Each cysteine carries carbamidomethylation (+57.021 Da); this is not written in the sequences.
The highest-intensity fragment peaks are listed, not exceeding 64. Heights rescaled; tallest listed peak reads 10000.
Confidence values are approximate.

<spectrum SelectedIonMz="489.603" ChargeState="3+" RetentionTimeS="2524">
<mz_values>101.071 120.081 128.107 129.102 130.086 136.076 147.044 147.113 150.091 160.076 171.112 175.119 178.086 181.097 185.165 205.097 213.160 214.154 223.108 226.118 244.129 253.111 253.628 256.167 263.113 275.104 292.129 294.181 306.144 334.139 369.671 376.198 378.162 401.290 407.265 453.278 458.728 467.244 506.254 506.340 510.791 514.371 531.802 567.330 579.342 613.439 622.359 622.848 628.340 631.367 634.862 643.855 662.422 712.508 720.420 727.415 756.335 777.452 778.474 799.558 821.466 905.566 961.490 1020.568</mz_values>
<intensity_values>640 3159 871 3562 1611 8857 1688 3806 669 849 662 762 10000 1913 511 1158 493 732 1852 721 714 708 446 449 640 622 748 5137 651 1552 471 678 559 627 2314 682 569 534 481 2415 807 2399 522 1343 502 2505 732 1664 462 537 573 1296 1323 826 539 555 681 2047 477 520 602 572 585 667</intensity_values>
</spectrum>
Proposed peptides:
1. (ac)-YQLDKDGVVLFK | 99%
PTMs: acetylation on the N-terminus | Share of listed intensity explained: 63%
Assignments: 147.113 = y1, 294.181 = y2, 407.265 = y3, 506.340 = y4, 662.422 = y6, 777.452 = y7, 453.278 = y8^2, 1020.568 = y9, 510.791 = y9^2, 567.330 = y10^2, 631.367 = y11^2, 334.139 = b2, 129.102 = y1-H2O, 130.086 = y1-NH3, 622.359 = y11-H2O^2, 622.848 = y11-NH3^2, 178.086 = a1, 306.144 = a2, 185.165 = VL-CO internal, 213.160 = VL internal, 244.129 = DK internal, 256.167 = GVV internal, 101.071 = immonium Q, 120.081 = immonium F, 136.076 = immonium Y

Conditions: The sample was taken from Homo sapiens. Digest: trypsin. MS2 fragmentation method: HCD.